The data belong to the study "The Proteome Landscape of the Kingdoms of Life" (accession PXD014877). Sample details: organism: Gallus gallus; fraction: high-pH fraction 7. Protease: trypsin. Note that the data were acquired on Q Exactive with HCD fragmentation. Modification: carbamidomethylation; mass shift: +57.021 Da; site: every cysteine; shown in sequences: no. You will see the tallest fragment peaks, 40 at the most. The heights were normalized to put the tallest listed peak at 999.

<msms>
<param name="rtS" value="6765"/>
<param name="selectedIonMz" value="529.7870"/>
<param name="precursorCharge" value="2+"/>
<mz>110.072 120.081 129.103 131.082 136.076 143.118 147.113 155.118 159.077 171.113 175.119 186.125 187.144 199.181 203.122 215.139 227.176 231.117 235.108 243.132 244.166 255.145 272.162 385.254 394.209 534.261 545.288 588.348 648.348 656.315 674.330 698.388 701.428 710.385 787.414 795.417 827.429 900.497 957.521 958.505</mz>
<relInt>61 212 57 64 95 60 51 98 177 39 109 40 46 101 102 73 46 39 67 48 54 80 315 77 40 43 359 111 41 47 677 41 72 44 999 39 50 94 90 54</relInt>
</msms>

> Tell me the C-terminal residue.
Residue: arginine (R).

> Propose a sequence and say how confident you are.
TGILECLPR (confidence 99%)

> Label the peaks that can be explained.
- b7, 787.41
- b6, 674.33
- y4, 545.29
- b3, 272.16
- b2, 159.08
- y1, 175.12
- int(IL-CO), 199.18
- y7, 900.50
- y8, 957.52
- y2-NH3, 255.15
- y3, 385.25
- int(LE-CO), 215.14
- a2, 131.08
- int(GI-CO), 143.12
- a3, 244.17
- int(LE), 243.13
- b6-H2O, 656.32
- int(IL), 227.18
- y6(2+), 394.21
- int(GI), 171.11

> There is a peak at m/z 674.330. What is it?
Peak at m/z 674.330, assigned b6: the first 6 residues (TGILEC), charge 1+.

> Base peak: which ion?
Peak at m/z 787.414, assigned b7: the first 7 residues (TGILECL), charge 1+.

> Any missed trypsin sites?
Missed sites: 0.